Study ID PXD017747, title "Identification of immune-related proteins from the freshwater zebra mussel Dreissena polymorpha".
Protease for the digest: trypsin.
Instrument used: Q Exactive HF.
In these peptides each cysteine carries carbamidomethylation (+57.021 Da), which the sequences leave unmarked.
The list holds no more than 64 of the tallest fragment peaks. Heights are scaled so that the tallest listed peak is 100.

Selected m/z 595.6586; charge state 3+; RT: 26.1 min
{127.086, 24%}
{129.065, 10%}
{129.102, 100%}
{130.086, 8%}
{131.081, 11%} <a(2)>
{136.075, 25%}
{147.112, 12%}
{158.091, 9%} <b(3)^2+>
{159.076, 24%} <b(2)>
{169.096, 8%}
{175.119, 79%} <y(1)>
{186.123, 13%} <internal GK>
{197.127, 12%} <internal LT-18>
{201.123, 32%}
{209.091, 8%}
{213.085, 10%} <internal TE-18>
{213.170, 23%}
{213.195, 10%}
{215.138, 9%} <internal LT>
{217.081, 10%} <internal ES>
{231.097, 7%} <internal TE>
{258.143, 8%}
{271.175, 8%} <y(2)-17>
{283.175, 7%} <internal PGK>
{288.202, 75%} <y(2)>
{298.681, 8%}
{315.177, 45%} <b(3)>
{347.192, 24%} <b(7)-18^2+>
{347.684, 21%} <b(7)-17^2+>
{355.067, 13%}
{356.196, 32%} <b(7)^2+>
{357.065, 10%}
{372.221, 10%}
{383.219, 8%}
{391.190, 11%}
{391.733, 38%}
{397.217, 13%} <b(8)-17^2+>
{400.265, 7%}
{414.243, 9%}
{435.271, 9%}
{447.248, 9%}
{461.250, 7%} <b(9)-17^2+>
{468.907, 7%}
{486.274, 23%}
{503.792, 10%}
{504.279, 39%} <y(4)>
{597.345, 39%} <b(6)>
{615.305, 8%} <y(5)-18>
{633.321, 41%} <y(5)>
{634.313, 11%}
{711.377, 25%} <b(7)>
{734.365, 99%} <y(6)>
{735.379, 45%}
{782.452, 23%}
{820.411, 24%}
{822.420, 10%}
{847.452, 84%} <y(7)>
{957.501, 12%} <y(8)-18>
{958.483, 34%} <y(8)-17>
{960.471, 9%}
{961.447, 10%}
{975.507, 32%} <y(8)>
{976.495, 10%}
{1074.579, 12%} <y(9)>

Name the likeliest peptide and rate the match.
GTRPGKNVQLTESEIR [99%]

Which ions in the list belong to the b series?
b2, b3, b6 and b7.

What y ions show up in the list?
y1, y2, y4, y5, y6, y7, y8 and y9.